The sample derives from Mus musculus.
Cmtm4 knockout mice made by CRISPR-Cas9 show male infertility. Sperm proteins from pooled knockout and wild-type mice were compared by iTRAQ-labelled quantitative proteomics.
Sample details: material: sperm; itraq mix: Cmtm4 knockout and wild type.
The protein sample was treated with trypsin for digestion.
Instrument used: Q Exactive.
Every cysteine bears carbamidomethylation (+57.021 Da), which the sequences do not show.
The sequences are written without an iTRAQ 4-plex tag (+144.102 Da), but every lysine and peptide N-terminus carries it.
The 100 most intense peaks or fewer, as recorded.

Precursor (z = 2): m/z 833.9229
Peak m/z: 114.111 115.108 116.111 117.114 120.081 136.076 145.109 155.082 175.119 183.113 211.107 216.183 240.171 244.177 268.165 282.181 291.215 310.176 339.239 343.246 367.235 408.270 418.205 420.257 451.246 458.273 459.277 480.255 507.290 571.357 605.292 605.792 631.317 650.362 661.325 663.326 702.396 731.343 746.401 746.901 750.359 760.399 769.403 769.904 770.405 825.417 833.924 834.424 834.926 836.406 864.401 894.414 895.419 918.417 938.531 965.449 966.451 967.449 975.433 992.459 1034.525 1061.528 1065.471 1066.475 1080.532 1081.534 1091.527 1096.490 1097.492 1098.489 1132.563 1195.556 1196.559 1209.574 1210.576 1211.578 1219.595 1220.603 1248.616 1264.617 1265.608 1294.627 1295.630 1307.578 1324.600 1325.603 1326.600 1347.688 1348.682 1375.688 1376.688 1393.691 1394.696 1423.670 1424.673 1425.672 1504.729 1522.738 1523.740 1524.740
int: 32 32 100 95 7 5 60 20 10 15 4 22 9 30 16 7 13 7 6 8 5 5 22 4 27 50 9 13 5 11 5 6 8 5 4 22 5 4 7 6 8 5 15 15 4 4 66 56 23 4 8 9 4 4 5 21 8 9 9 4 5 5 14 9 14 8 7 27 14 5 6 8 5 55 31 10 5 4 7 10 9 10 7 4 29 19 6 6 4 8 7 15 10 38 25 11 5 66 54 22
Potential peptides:
1. VVDLMAYMASKE, carrying a sodium ion in place of a proton (+21.982 Da) at an undetermined site: 90%
Fragment matches: 116.111 = reporter ion | 117.114 = reporter ion | 833.924 = p^2+ | 145.109 = intact tag | 834.424 = p^2+ iso1 | 1209.574 = y9 | 458.273 = b3 | 1423.670 = y11 | 114.111 = reporter ion | 115.108 = reporter ion | 1210.576 = y9 iso1 | 244.177 = b1 | 1324.600 = y10 | 1096.490 = y8 | 1424.673 = y11 iso1 | 834.926 = p^2+ iso2 | 216.183 = a1 | 965.449 = y7 | 1325.603 = y10 iso1 | 1097.492 = y8 iso1 | 571.357 = b4 | 1425.672 = y11 iso2 | 1211.578 = y9 iso2 | 459.277 = b3 iso1 | 894.414 = y6 | 967.449 = y7 iso2 | 343.246 = b2 | 966.451 = y7 iso1 | 605.792 = y9^2+ iso1 | 1326.600 = y10 iso2 | 605.292 = y9^2+ | 136.076 = immonium Y | 702.396 = b5 | 1098.489 = y8 iso2 | 731.343 = y5 | 895.419 = y6 iso1 | 825.417 = p-17^2+ | 1307.578 = y10-17